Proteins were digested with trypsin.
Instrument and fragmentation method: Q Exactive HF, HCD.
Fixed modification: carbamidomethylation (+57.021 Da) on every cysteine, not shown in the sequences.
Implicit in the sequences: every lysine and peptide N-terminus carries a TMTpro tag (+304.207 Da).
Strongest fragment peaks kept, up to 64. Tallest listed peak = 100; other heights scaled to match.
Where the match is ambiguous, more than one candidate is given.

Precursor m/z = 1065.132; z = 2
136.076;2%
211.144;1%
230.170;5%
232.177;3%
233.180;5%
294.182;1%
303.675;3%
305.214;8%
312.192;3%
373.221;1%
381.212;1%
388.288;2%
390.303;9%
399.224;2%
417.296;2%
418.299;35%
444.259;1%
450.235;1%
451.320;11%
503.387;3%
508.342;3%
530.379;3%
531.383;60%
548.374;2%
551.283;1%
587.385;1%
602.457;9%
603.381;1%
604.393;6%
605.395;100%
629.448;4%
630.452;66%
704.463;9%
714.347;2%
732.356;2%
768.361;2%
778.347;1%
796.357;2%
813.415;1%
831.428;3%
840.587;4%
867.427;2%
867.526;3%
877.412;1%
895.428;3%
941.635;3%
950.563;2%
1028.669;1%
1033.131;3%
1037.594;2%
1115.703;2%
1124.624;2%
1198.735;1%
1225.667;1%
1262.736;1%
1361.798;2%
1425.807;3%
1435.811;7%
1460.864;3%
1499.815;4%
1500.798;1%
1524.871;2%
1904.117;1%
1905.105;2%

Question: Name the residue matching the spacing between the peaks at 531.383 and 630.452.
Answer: gap=99.069; residue=valine (V); residue mass=99.068

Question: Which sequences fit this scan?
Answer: {"LLVPLTSSM[Oxidation]YVPGK": "very strong"}

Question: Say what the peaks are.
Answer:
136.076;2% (imm(Y))
211.144;1% (int PL)
230.170;5% (none)
232.177;3% (none)
233.180;5% (none)
294.182;1% (int PLT-H2O)
303.675;3% (none)
305.214;8% (intact tag)
312.192;3% (int PLT)
373.221;1% (none)
381.212;1% (none)
388.288;2% (none)
390.303;9% (a1)
399.224;2% (int PLTS)
417.296;2% (none)
418.299;35% (b1)
444.259;1% (none)
450.235;1% (none)
451.320;11% (y1)
503.387;3% (a2)
508.342;3% (y2)
530.379;3% (none)
531.383;60% (b2)
548.374;2% (none)
551.283;1% (none)
587.385;1% (y3-H2O)
602.457;9% (a3)
603.381;1% (none)
604.393;6% (none)
605.395;100% (y3)
629.448;4% (none)
630.452;66% (b3)
704.463;9% (y4)
714.347;2% (none)
732.356;2% (none)
768.361;2% (none)
778.347;1% (none)
796.357;2% (none)
813.415;1% (none)
831.428;3% (none)
840.587;4% (b5)
867.427;2% (none)
867.526;3% (y5)
877.412;1% (none)
895.428;3% (none)
941.635;3% (b6)
950.563;2% (y6-CH4SO)
1028.669;1% (b7)
1033.131;3% (p-CH4SO(2+))
1037.594;2% (y7-CH4SO)
1115.703;2% (b8)
1124.624;2% (y8-CH4SO)
1198.735;1% (b9-CH4SO)
1225.667;1% (none)
1262.736;1% (b9)
1361.798;2% (b10-CH4SO)
1425.807;3% (b10)
1435.811;7% (y11-CH4SO)
1460.864;3% (b11-CH4SO)
1499.815;4% (y11)
1500.798;1% (none)
1524.871;2% (b11)
1904.117;1% (none)
1905.105;2% (none)

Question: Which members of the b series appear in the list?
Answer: b1, b2, b3, b5, b6, b7, b8, b9, b10 and b11.

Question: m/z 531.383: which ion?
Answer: The signal at m/z 531.383 is annotated b2: the first 2 residues (LL), charge 1+.